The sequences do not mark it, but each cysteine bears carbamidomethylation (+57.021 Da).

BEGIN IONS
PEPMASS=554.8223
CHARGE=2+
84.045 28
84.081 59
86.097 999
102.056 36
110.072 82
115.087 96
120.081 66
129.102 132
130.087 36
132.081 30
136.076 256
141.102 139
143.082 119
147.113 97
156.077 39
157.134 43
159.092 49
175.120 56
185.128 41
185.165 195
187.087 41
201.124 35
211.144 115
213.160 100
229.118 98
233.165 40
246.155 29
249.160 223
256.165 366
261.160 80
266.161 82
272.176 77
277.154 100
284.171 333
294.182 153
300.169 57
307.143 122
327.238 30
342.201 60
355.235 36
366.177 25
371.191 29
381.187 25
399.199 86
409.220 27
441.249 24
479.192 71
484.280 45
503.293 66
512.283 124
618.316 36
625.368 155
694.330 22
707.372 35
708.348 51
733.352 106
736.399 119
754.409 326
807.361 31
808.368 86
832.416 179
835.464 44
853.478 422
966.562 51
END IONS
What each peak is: E-H2O immonium = 84.045 | K-NH3 immonium = 84.081 | L/I immonium = 86.097 | E immonium = 102.056 | H immonium = 110.072 | a2 = 115.087 | y1-H2O = 129.102 | y1-NH3 = 130.087 | b2 = 143.082 | y1 = 147.113 | AI-CO internal = 157.134 | AI internal = 185.128 | IV-CO internal = 185.165 | VE-CO internal = 201.124 | IV internal = 213.160 | VE internal = 229.118 | b3 = 256.165 | y2-H2O = 266.161 | y2 = 284.171 | a4 = 327.238 | IVE internal = 342.201 | b4 = 355.235 | IDH internal = 366.177 | y3-H2O = 381.187 | y3 = 399.199 | b5 = 484.280 | y4 = 512.283 | y5 = 625.368 | y6-H2O = 736.399 | y6 = 754.409 | y7-H2O = 835.464 | y7 = 853.478 | y8 = 966.562
Sequence: AAIVEIIDHK
Estimated probability: 0.99
PTMs: none
Calculated monoisotopic mass: 1107.6288 Da
Error: +1.1 ppm
Cleavages seen: 8 of 9
Order not shown by the fragments: none

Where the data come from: Organism of origin: Verticillium dahliae JR2. The sample: strain: JR2; material: mycelium; medium: simulated xylem medium; time: 2 days; extract: GFP pull-down eluate. Peptides were generated by digestion with trypsin. Data were collected on Q Exactive HF. Charge deconvolution was applied to those fragments whose charge was readable.